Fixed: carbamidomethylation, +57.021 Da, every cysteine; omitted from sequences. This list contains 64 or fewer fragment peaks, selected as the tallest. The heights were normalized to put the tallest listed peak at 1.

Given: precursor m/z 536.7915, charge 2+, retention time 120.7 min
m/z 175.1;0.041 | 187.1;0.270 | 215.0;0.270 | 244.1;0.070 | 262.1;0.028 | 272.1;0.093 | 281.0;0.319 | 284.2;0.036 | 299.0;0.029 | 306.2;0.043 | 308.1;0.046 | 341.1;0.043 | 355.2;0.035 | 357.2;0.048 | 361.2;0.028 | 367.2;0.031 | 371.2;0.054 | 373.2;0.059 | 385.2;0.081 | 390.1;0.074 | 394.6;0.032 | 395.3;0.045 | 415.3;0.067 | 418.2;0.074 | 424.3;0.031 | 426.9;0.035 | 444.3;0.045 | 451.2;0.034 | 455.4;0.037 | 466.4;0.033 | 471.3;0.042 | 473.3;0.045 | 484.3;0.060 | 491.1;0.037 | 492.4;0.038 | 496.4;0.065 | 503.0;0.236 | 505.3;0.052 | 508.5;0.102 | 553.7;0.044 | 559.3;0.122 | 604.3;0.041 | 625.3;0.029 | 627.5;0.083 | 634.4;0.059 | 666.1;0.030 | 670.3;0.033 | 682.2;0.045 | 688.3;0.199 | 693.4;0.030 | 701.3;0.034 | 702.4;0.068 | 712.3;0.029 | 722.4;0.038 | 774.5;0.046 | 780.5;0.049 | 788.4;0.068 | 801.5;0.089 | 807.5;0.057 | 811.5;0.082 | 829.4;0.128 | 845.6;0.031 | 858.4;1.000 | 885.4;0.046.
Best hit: TLGLEWEPK
Conf.: very high, 99%
Modified residues: none
Calculated monoisotopic mass: 1071.5601 Da
Mass error: +7.8 ppm
Intensity explained: 48%
Backbone bonds with an ion: 6 of 8
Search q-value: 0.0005
Source protein: Probable methylthioribulose-1-phosphate dehydratase (CGC20_13165, A0A3Q8II62)
Taxon: Leishmania donovani
Measured neutral mass: 1071.568 Da
Residues the ladder does not order: T1-L2, P8-K9
Fragment annotation: a2 at 187.1, b2 at 215.0, b3 at 272.1, y3-H2O at 355.2, a4 at 357.2, b4-H2O at 367.2, y3 at 373.2, b4 at 385.2, y4 at 559.3, y5-H2O at 670.3, y5 at 688.3, y6 at 801.5, b7-H2O at 811.5, b7 at 829.4, y7 at 858.4

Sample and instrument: In terms of species, the sample is from Leishmania donovani. The proteins had been digested by trypsin. Measurements were performed with LTQ Orbitrap Velos as the instrument. Fragment tolerance: 0.5 m/z.